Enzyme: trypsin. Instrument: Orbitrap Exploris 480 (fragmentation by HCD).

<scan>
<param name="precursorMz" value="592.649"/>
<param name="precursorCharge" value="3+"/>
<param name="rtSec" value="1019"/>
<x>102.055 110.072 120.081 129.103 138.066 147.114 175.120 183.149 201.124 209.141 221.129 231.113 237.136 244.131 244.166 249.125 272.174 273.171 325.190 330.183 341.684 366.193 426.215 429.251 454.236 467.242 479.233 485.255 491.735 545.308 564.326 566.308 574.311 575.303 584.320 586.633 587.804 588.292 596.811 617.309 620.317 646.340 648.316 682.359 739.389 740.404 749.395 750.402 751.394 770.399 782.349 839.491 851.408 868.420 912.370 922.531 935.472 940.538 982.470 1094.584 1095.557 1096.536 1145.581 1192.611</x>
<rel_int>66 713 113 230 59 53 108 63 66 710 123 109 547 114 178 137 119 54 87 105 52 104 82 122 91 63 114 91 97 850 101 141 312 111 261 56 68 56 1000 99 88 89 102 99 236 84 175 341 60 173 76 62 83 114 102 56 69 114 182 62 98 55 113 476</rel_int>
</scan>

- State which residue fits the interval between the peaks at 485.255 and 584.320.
  Delta = 99.065; match: valine (V) (residue mass 99.068).

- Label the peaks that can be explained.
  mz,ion
102.055,immonium E
110.072,immonium H
120.081,immonium F
175.120,y1
201.124,internal TV
209.141,a2
221.129,internal FT-CO
231.113,internal FT-H2O
237.136,b2
249.125,internal FT
325.190,internal PLN
330.183,y3-NH3
341.684,y6^2
366.193,b3-H2O
467.242,b4-H2O
485.255,b4
491.735,y9^2
545.308,y5
566.308,b5-H2O
584.320,b5
586.633,precursor-H2O^3
587.804,y11-H2O^2
588.292,y11-NH3^2
596.811,y11^2
646.340,y12^2
648.316,internal PLNEGH
682.359,y6
739.389,y7
770.399,y14^2
851.408,y8-NH3
868.420,y8
982.470,y9
1094.584,b10
1095.557,y10
1192.611,y11

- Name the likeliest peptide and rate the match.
  1) HVFTVPLNEGHPTTAR: 0.99

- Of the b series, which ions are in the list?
  b2, b4, b5 and b10.